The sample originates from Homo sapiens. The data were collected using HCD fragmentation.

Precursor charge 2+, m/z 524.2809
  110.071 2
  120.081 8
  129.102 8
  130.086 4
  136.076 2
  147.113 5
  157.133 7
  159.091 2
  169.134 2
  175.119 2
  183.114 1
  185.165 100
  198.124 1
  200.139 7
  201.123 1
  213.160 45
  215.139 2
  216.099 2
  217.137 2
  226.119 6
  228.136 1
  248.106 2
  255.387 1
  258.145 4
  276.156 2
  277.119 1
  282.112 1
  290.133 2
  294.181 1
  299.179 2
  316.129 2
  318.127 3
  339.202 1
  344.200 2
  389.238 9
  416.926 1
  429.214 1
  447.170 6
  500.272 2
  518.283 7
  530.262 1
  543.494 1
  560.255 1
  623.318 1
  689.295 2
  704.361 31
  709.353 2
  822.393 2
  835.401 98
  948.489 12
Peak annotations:
129.102 y1-18
130.086 y1-17
147.113 y1
159.091 Imm-W
185.165 a2
213.160 b2
258.145 y2-18
276.156 y2
290.133 int(MW-28)
316.129 int(WE)
318.127 int(MW)
344.200 b3
389.238 y3
429.214 int(WEL)
447.170 int(MWE)
500.272 y4-18
518.283 y4
560.255 int(LMWE)
704.361 y5
835.401 y6
948.489 y7
Sequences that fit:
#1 VLMWELEK 99%
Modified residues: none | Elemental formula: C49H78N10O13S | Theoretical neutral mass: 1046.5471 Da | Intensity explained: 84% | Cleavages seen: 7 of 7 | Order not shown by the fragments: none